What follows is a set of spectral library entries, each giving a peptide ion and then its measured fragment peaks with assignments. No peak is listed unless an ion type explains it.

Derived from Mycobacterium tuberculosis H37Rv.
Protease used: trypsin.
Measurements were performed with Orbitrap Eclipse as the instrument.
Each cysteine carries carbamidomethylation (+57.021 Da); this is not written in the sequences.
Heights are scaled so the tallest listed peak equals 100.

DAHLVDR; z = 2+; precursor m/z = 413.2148
(110.071 100)(immonium H) (158.092 19)(y1-NH3) (159.076 14)(a2) (169.061 3)(b2-H2O) (175.119 86)(y1) (181.108 28)(int. AH-CO)
(209.103 88)(int. AH) (223.155 14)(int. HL-CO) (251.150 11)(int. HL) (273.119 14)(y2-NH3) (290.147 6)(y2) (306.120 13)(b3-H2O)
(320.182 51)(y5²⁺) (324.130 27)(b3) (355.702 8)(y6²⁺) (389.214 35)(y3) (437.214 6)(b4) (502.299 91)(y4)
Posterior probability: 99%

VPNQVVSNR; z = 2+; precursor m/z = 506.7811
(169.133 14)(a2) (175.118 14)(y1) (184.107 6)(int. PN-CO) (197.128 9)(b2) (212.103 29)(int. PN) (229.128 5)(y4-H2O²⁺)
(243.109 10)(int. NQ) (311.173 5)(b3) (340.161 28)(int. PNQ) (342.694 5)(y6-H2O²⁺) (376.194 34)(y3) (422.205 10)(b4-NH3)
(439.231 15)(b4) (448.733 21)(y8-NH3²⁺) (457.247 90)(y8²⁺) (475.263 75)(y4) (538.301 6)(b5) (574.331 60)(y5)
(685.364 11)(y6-NH3) (702.390 59)(y6) (799.407 15)(y7-NH3) (816.433 100)(y7) (913.485 28)(y8)
Posterior probability: 99%

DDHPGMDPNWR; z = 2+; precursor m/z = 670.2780
(110.071 33)(immonium H) (175.118 19)(y1) (235.119 4)(int. HP) (253.093 4)(int. DH) (350.109 27)(b3-H2O) (368.120 33)(b3)
(401.151 9)(int. PGMD) (486.722 13)(y8²⁺) (546.245 8)(y9-H2O²⁺) (572.295 100)(y4) (687.322 7)(y5) (768.269 14)(b7)
(875.386 18)(y7) (955.414 6)(y8-NH3) (972.436 83)(y8)
Posterior probability: 99%

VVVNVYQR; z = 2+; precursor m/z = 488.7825
(136.076 8)(immonium Y) (158.092 5)(y1-NH3) (171.149 62)(a2) (175.119 25)(y1) (186.124 5)(int. VN-CO) (199.144 26)(b2)
(214.120 8)(int. VN) (286.151 6)(y2-NH3) (292.131 4)(int. YQ) (303.177 6)(y2) (449.217 6)(y3-NH3) (466.243 23)(y3)
(565.311 18)(y4) (662.332 13)(y5-NH3) (679.354 52)(y5) (761.401 8)(y6-NH3) (778.424 100)(y6) (877.490 11)(y7)
Posterior probability: 99%